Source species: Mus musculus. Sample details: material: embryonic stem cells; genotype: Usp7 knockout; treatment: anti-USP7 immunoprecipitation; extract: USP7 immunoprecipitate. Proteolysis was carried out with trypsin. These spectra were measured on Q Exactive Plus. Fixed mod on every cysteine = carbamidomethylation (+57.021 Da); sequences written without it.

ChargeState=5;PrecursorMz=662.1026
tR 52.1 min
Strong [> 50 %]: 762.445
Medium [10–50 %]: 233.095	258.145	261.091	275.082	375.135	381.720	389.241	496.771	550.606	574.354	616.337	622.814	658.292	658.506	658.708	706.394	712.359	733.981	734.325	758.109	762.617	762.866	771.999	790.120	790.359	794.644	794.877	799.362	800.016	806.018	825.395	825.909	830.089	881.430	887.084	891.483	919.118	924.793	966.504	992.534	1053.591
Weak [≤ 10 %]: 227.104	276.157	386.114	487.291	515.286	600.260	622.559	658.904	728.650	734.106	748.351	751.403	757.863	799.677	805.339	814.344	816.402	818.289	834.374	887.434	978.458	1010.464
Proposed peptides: {"MENCLGDSRHEAEKPETSENTETSGKIEK": "high"}
Modified residues: only the fixed ones | Formula: C132H216N40O55S2 | Calculated mass: 3305.4776 Da | Error: -0.3 ppm | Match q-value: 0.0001 | Organism: Mus musculus | Observed mass: 3305.477 Da
Labelled peaks: y2+ (276.157); y3+ (389.241); y5+ (574.354); y7+ (762.445); y7++ (381.720); y8+ (891.483); y9+ (992.534); y9++ (496.771); y13++ (712.359); y15++ (825.395); y15+++ (550.606); y24+++ (887.084); y25+++ (924.793); b2+ (261.091); b3+ (375.135); b19+++ (734.325); b21+++ (806.018); y2-H2O+ (258.145); y15-H2O++ (816.402); a2+ (233.095); prec-H2O^5 (658.506); prec-NH3^5 (658.708); internal-PE (227.104); internal-NC (275.082); prec-NH3^5 isotope (658.904)